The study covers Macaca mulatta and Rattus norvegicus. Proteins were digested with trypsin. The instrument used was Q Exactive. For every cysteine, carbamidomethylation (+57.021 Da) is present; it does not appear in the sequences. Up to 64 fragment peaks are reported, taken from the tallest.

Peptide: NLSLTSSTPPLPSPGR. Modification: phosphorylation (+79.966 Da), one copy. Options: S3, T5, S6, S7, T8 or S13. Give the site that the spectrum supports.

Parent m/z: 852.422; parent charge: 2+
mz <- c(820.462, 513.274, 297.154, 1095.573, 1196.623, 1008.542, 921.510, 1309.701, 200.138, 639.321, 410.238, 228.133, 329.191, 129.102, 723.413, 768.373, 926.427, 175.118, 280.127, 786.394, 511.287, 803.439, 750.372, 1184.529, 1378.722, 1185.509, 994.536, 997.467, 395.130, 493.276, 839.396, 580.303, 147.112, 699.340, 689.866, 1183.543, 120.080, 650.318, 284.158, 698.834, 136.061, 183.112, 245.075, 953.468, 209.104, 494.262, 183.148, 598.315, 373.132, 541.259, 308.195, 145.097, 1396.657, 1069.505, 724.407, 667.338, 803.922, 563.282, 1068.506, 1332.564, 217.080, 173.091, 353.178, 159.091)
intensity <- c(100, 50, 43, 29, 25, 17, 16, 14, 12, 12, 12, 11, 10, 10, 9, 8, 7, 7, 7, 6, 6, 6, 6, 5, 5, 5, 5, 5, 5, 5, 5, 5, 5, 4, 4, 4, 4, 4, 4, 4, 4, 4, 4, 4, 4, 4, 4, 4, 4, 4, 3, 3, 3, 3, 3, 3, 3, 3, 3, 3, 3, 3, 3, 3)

b3 at 395.130, y12 at 1196.623 and y13 at 1309.701 can be explained by S3 but not by T5. The assignment to S3 agrees with y11 at 1095.573, y12 at 1196.623 and y13 at 1309.701, while the assignment to S6 does not. Fits S3, not S7: y10 at 1008.542, y11 at 1095.573 and y12 at 1196.623. The site turns out to be S3: NLS[Phospho]LTSSTPPLPSPGR.

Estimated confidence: 0.99
Explained peaks:
820.46 y8
513.27 y5
297.15 b3-98
1095.57 y11
1196.62 y12
1008.54 y10
921.51 y9
1309.70 y13
200.14 a2
410.24 b4-98
228.13 b2
329.19 y3
723.41 y7
175.12 y1
786.39 b8-98
511.29 b5-98
1378.72 y14-98
395.13 b3
689.87 y14-98^2
598.32 b6-98
308.20 internal PPL